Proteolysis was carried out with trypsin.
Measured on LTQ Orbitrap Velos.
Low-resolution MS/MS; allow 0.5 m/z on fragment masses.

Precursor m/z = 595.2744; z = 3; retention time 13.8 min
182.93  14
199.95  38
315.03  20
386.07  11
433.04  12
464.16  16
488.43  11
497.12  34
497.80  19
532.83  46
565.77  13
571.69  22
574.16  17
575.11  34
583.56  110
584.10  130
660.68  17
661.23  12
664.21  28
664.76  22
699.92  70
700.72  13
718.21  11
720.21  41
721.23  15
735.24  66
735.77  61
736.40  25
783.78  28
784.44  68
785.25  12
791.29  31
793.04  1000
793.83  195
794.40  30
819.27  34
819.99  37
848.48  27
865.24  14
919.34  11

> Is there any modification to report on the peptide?
No modifications to list.

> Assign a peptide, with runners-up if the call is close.
AQDAAAHAEQAQQDMAK
Estimated confidence: 0.99
Alternatives: -

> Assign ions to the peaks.
b2 = 199.95; b10++ = 497.12; b11++ = 532.83; y5-NH3 = 575.11; y12++ = 664.21; y13++ = 699.92; y6 = 720.21; y6 isotope = 721.23; y14++ = 735.24; y7 = 791.29; y15++ = 793.04; b16++ = 819.27; y8 = 919.34

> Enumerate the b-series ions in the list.
b2, b10, b11 and b16.

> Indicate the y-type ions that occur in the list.
y6, y7, y8, y12, y13, y14 and y15.

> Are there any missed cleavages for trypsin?
None were missed.